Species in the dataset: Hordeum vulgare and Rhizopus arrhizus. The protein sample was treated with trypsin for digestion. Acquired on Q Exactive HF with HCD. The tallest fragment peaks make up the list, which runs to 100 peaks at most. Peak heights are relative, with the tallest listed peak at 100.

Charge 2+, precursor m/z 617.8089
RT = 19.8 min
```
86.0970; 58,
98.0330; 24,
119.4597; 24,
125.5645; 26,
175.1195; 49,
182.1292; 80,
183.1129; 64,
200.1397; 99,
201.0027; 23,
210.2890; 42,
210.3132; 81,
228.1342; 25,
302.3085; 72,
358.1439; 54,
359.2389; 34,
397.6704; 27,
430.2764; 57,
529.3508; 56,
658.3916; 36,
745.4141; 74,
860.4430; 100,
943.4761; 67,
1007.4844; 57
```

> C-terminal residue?
R = arginine.

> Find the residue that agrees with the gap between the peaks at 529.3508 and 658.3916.
Measured gap 129.0408 versus residue mass 129.0426: a match to glutamate (E).

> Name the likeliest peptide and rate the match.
{"QVM(ox)DSEVAAIR": 0.99}

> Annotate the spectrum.
  860.4430 y(8)
  200.1397 a(2)
  745.4141 y(7)
  86.0970 imm(L/I)
  1007.4844 y(9)
  430.2764 y(4)
  529.3508 y(5)
  358.1439 b(3)-NH3
  175.1195 y(1)
  658.3916 y(6)
  359.2389 y(3)
  228.1342 b(2)

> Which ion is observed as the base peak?
At m/z 860.4430 the ion is y(8), which denotes the last 8 residues (DSEVAAIR), charge 1+.

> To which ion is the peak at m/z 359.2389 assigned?
m/z 359.2389 corresponds to y(3), i.e. the last 3 residues (AIR), charge 1+.

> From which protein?
Piwi-domain-containing protein (G6F51_001133, A0A9P6YMN0, Rhizopus oryzae), residues 664 to 674 (shared; other genes: 2).